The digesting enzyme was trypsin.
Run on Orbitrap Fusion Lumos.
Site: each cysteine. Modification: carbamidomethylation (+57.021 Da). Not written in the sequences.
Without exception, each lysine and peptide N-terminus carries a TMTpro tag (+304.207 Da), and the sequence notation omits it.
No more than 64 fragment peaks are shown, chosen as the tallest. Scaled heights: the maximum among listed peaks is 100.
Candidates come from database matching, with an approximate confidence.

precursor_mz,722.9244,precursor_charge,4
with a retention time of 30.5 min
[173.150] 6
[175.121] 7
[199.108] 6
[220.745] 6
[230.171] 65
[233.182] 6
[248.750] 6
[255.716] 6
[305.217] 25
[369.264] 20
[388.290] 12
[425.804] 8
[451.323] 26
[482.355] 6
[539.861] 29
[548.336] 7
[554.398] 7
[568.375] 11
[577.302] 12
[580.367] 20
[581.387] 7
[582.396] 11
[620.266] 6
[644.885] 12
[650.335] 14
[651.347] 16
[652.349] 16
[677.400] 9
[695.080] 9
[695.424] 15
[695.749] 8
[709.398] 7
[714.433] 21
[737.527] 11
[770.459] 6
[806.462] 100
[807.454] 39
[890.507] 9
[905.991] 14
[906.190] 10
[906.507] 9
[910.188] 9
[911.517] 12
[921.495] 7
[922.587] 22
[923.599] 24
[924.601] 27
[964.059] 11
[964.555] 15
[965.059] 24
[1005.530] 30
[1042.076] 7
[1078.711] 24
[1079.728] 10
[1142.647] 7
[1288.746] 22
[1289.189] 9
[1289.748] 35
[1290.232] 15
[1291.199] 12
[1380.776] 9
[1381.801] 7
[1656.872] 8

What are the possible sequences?
KLLDGPSTDKDPEEK
Conf.: secure, 99%
Runners-up: -

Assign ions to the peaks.
806.462: y4, 539.861: b4 2+, 451.323: y1, 305.217: intact tag, 1078.711: b4, 580.367: y2, 369.264: b1 2+, 905.991: y11 2+, 737.527: b1, 568.375: b5 2+, 677.400: y6 2+, 695.080: b11 3+, 1656.872: y9, 425.804: b2 2+, 709.398: y3, 921.495: y5, 482.355: b3 2+

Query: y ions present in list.
y1, y2, y3, y4, y5, y6, y9 and y11.

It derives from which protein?
Transcription elongation factor A protein 1 (Tcea1, P10711), residues 75 to 89.